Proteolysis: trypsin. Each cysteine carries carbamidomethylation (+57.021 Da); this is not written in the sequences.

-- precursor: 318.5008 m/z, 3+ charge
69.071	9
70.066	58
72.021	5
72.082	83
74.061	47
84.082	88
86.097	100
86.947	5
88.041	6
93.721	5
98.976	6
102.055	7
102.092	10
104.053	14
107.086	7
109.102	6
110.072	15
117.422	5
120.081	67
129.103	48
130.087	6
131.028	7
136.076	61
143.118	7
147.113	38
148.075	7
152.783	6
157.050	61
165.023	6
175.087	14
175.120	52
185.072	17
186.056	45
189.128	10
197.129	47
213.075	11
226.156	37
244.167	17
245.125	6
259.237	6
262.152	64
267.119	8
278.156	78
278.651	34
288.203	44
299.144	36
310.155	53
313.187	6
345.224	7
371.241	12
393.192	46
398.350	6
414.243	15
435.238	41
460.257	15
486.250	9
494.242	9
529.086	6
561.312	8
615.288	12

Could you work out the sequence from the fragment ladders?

The precursor, m/z 318.5008 with charge state 3+, has neutral mass 952.481 Da.

y series (read from the C-terminus; start 19.018, water plus a proton):
y1 175.120: +156.102 = R
y2 262.152: +87.032 = S
y3 393.192: +131.040 = M
y4 494.242: +101.050 = T
Remainder from the last y ion to MH+: 459.25 = an unread stretch

The b ladder begins at 1.007 (a proton) and is read from the N-terminus:
b2 226.156: +225.149 = tentatively K + P, order unknown
b3 313.187: +87.031 = S
b4 460.257: +147.070 = F
b5 561.312: +101.055 = T
Going from the last b ion to the whole peptide (MH+ minus water): 374.17 = an unread stretch

So far the sequence reads [gap 225.149]SFTMSR, with masses in place of the unread parts.

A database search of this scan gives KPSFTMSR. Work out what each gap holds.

225.149: KP, 225.148 by calculation
Calculated mass 952.480 Da; observed 952.481 Da.

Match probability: 99%
Identified fragments: P immonium (70.066) | T immonium (74.061) | K-17 immonium (84.082) | M immonium (104.053) | F immonium (120.081) | y1 (175.120) | b2 (226.156) | y2-17 (245.125) | y2 (262.152) | b3 (313.187) | y3 (393.192) | b4 (460.257) | y4 (494.242) | b5 (561.312)